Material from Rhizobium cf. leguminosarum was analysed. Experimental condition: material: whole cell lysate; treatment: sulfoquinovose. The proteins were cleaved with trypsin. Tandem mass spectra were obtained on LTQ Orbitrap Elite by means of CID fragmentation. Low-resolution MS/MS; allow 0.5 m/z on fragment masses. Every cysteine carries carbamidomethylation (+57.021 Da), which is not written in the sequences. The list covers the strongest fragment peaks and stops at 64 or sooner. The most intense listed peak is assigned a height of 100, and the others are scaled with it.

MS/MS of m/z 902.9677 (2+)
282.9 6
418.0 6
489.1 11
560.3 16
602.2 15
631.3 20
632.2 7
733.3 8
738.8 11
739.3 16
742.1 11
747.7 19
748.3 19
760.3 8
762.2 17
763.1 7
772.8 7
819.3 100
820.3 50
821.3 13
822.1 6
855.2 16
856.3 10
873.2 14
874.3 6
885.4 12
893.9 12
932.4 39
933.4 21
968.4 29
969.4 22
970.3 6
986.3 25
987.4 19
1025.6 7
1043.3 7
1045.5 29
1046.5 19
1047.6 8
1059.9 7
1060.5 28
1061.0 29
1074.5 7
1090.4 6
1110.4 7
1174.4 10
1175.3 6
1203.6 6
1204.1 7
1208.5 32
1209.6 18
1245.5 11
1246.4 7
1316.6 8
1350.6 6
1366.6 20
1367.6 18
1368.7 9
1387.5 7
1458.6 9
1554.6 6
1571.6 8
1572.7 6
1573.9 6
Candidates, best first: {"YFQGTYLLGMAAAALSK": "99%"}
Mods: none; Formula: C84H129N19O23S; Calculated monoisotopic mass: 1803.9229 Da; Matched intensity: 72%; Measured neutral mass: 1803.921 Da
What each peak is: 418.0 -> y4, 489.1 -> y5, 560.3 -> y6, 631.3 -> y7, 632.2 -> y7 13C, 738.8 -> y15-H2O^2+, 742.1 -> b6-H2O, 747.7 -> y15^2+, 760.3 -> b6, 762.2 -> y8, 763.1 -> y8 13C, 819.3 -> y9, 820.3 -> y9 13C, 855.2 -> b7-H2O, 873.2 -> b7, 874.3 -> b7 13C, 893.9 -> precursor-H2O^2+, 932.4 -> y10, 933.4 -> y10 13C, 968.4 -> b8-H2O, 986.3 -> b8, 987.4 -> b8 13C, 1043.3 -> b9, 1045.5 -> y11, 1046.5 -> y11 13C, 1174.4 -> b10, 1175.3 -> b10 13C, 1208.5 -> y12, 1209.6 -> y12 13C, 1245.5 -> b11, 1246.4 -> b11 13C, 1316.6 -> b12, 1366.6 -> y14, 1367.6 -> y14 13C, 1387.5 -> b13, 1458.6 -> b14, 1554.6 -> b15-NH3, 1571.6 -> b15, 1572.7 -> b15 13C